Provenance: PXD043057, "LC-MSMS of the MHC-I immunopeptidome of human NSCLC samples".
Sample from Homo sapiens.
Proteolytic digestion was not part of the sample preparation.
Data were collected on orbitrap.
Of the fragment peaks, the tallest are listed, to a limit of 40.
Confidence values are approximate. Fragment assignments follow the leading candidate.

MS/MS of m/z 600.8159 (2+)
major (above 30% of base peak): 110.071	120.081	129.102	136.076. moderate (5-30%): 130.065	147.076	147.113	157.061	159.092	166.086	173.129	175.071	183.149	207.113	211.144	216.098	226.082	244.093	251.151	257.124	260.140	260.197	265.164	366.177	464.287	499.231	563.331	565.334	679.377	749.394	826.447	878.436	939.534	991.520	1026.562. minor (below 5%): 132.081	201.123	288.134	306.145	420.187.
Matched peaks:
147.11 → y1
260.20 → y2
464.29 → y4
565.33 → y5
679.38 → y6
826.45 → y7
939.53 → y8
1026.56 → y9
175.07 → b2
129.10 → y1-18
157.06 → b2-18
244.09 → b3-18
147.08 → a2
173.13 → SL-28 internal
201.12 → SL internal
216.10 → NT internal
288.13 → TGF-18 internal
306.15 → TGF internal
420.19 → FNTG internal
120.08 → imm. F
Candidate: SSSLFNTGFLK (high)
Monoisotopic mass: 1199.6186 Da | Matched intensity: 56% | Backbone bonds with an ion: 8 of 10 | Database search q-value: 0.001 | Source protein: tRNA (guanine(27)-N(2))-dimethyltransferase (TRMT1L, Q7Z2T5) | Protein positions: 532-542 | Measured neutral mass: 1199.617 Da